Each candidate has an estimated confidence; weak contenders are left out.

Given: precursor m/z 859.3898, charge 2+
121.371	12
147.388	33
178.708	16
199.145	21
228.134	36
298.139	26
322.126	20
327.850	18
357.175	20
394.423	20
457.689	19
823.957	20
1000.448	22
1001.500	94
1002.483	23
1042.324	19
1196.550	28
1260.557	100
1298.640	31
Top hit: LNETPYNIDM(+15.99)SYNK, probability 90%
Elemental formula: C74H112N18O27S
Calculated monoisotopic mass: 1716.7665 Da
Matched intensity: 31%
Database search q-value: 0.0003
Observed mass: 1716.765 Da
Order not shown by the fragments: L1-N2, P5-Y6, N7-K14
Assigned peaks:
  1000.448 y(8)
  1260.557 y(10)
  228.134 b(2)
  357.175 b(3)

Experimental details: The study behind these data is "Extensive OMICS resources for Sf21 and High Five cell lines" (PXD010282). Species listed for the study: Spodoptera frugiperda and Trichoplusia ni. Sample details: strain: High Five; material: cells; extract: tryptic peptides, high pH reversed-phase prefractionated; method: MaxQuant Andromeda peak list, HCD FTMS. The protease used was trypsin. Processing: isotope clusters collapsed and converted to charge 1; other peaks left as measured.